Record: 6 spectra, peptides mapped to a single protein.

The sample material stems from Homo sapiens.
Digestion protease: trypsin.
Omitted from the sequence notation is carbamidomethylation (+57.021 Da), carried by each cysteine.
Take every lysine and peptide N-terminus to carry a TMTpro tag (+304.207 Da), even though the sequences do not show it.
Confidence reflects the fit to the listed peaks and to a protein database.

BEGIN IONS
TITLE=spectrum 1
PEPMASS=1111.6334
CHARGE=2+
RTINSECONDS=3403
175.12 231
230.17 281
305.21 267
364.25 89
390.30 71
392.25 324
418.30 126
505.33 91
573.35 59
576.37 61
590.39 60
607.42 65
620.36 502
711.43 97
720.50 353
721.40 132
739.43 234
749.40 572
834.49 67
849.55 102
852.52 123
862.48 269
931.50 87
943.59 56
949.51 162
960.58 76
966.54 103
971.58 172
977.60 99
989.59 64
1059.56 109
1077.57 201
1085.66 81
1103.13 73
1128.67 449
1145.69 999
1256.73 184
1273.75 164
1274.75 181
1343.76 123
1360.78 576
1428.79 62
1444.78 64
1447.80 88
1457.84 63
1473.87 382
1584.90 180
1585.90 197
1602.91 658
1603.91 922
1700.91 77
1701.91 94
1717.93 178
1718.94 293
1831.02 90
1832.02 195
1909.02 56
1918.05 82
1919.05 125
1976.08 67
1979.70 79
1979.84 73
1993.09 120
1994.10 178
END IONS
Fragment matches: y1 = 175.12 | tag ion = 305.21 | a1 = 364.25 | b1 = 392.25 | b2 = 505.33 | y7^2 = 573.35 | y2-17 = 590.39 | y2 = 607.42 | b3 = 620.36 | y3 = 720.50 | a4 = 721.40 | b4 = 749.40 | a5 = 834.49 | y4 = 849.55 | b5 = 862.48 | b6-18 = 931.50 | b6 = 949.51 | y5-17 = 960.58 | int PAQELK = 971.58 | y5 = 977.60 | b7-18 = 1059.56 | b7 = 1077.57 | precursor-17^2 = 1103.13 | y7-17 = 1128.67 | y7 = 1145.69 | y8-17 = 1256.73 | y8 = 1273.75 | y8 iso1 = 1274.75 | y9-17 = 1343.76 | y9 = 1360.78 | y10 = 1473.87 | y11-18 = 1584.90 | y11-17 = 1585.90 | y11 = 1602.91 | y11 iso1 = 1603.91 | y12-17 = 1700.91 | y12-17 iso1 = 1701.91 | y12 = 1717.93 | y12 iso1 = 1718.94 | y13 = 1831.02 | y13 iso1 = 1832.02
Ranked matches:
1. SLDEISQPAQELKR [99%]

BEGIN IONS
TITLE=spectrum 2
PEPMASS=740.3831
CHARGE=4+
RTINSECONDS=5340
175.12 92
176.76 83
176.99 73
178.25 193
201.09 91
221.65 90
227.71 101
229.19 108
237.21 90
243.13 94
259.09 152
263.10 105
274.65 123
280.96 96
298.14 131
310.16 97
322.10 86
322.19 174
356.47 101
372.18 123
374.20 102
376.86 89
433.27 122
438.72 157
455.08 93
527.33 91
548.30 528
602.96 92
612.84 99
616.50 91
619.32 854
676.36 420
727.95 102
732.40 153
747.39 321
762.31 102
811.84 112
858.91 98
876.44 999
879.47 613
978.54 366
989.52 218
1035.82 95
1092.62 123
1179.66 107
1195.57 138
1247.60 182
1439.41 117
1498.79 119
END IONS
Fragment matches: y1 = 175.12 | int AE = 201.09 | int EL = 243.13 | int EE = 259.09 | int FD = 263.10 | int PAE = 298.14 | y5^2 = 310.16 | y2 = 322.19 | int ELE = 372.18 | b2 = 433.27 | b3 = 548.30 | y5 = 619.32 | b4 = 676.36 | y6 = 732.40 | b5 = 747.39 | b6 = 876.44 | y7 = 879.47 | y8 = 978.54 | b7 = 989.52 | b9 = 1247.60
Ranked matches:
1. GADQAELEEIAFDSSLVFIPAEFR [99%]

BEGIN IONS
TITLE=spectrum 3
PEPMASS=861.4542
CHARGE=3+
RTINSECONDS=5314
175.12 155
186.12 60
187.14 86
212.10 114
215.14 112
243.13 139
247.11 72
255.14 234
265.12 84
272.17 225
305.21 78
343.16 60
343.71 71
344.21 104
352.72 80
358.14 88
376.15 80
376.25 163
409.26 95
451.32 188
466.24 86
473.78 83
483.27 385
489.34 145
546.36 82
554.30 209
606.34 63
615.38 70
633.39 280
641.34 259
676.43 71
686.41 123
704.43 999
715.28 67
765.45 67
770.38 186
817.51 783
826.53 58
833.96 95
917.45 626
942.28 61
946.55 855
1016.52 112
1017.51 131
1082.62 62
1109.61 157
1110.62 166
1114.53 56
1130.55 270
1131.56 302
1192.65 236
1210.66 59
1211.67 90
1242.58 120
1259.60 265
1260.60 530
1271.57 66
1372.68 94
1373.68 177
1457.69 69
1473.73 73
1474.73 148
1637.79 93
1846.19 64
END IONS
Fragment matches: y1 = 175.12 | int TI-28 = 187.14 | int PN = 212.10 | int TI = 215.14 | int IE = 243.13 | int YT-18 = 247.11 | y2-17 = 255.14 | int YT = 265.12 | y2 = 272.17 | tag ion = 305.21 | int ENV = 343.16 | b1 = 376.25 | y4-17 = 466.24 | y4 = 483.27 | b2 = 489.34 | b3 = 546.36 | y5 = 554.30 | b4-18 = 615.38 | b4 = 633.39 | y6 = 641.34 | a5 = 676.43 | b5-18 = 686.41 | b5 = 704.43 | y7 = 770.38 | b6 = 817.51 | y8 = 917.45 | b7 = 946.55 | y9 = 1016.52 | y9 iso1 = 1017.51 | b8 = 1109.61 | b8 iso1 = 1110.62 | y10 = 1130.55 | y10 iso1 = 1131.56 | b9-18 = 1192.65 | b9 = 1210.66 | y11 = 1259.60 | y12 = 1372.68 | y13 = 1473.73
Ranked matches:
1. ALGSAIEYTIENVFESAPNPR [99%]

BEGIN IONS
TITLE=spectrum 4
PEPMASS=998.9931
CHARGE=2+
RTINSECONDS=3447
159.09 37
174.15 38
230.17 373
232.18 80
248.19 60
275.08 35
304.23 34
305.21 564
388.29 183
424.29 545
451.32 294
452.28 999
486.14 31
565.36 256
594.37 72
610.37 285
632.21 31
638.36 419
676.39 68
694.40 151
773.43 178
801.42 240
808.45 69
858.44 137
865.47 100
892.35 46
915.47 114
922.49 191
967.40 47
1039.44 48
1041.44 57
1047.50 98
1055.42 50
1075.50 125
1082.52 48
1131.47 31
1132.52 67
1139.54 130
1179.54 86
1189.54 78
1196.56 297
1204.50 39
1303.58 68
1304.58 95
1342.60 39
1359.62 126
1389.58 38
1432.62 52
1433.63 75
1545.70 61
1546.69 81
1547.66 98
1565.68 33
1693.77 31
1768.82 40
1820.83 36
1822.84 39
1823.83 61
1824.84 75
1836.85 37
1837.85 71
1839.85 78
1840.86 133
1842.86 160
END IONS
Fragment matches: Imm-W = 159.09 | int GGC = 275.08 | tag ion = 305.21 | a1 = 424.29 | y1 = 451.32 | b1 = 452.28 | y2 = 565.36 | a2 = 610.37 | b2 = 638.36 | y3-18 = 676.39 | y3 = 694.40 | a3 = 773.43 | b3 = 801.42 | y4 = 808.45 | b4 = 858.44 | y5 = 865.47 | b5 = 915.47 | y6 = 922.49 | a6 = 1047.50 | b6 = 1075.50 | y7 = 1082.52 | b7 = 1132.52 | y8 = 1139.54 | y9-17 = 1179.54 | b8 = 1189.54 | y9 = 1196.56 | b9 = 1303.58 | b9 iso1 = 1304.58 | y10-17 = 1342.60 | y10 = 1359.62 | b10 = 1432.62 | b10 iso1 = 1433.63 | y11 = 1545.70 | y11 iso1 = 1546.69
Ranked matches:
1. FWYGGCGGNENK [99%]

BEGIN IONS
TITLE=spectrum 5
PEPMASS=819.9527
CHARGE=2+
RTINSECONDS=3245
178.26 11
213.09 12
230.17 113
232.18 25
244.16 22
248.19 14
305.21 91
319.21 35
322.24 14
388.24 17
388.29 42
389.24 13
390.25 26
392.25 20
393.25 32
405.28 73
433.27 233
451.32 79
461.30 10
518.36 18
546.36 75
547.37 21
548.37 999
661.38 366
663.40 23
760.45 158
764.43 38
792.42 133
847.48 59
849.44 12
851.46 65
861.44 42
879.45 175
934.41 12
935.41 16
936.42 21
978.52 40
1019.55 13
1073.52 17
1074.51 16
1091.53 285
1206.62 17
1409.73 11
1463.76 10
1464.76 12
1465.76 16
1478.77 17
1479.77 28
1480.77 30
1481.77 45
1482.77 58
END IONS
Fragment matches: int PD = 213.09 | tag ion = 305.21 | a1 = 405.28 | b1 = 433.27 | y1 = 451.32 | a2 = 518.36 | b2 = 546.36 | y2 = 548.37 | b3 = 661.38 | y3 = 663.40 | y4 = 760.45 | a4 = 764.43 | b4 = 792.42 | y5 = 847.48 | a5 = 851.46 | b5-18 = 861.44 | b5 = 879.45 | y6 = 978.52 | b7-18 = 1073.52 | b7-17 = 1074.51 | b7 = 1091.53 | y8 = 1206.62
Ranked matches:
1. QLDMSPDPK [99%]

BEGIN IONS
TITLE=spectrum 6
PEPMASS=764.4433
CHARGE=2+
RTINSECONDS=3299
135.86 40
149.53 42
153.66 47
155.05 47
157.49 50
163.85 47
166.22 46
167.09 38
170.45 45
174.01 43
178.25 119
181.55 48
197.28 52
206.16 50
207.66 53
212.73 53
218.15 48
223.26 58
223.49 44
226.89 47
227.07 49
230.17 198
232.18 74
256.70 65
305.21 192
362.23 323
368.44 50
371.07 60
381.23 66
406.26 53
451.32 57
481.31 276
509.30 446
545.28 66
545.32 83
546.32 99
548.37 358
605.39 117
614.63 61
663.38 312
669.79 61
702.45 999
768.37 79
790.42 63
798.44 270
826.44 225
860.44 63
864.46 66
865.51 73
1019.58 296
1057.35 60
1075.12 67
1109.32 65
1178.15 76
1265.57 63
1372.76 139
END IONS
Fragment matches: tag ion = 305.21 | b1 = 362.23 | y1 = 451.32 | a2 = 481.31 | b2 = 509.30 | y2 = 548.37 | y3 = 605.39 | b4 = 663.38 | y4 = 702.45 | a5 = 798.44 | b5 = 826.44 | y5 = 865.51 | y7 = 1019.58
Ranked matches:
1. GFPGYPGPK [99%]

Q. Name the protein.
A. Collagen alpha-3(VI) chain (COL6A3, P12111).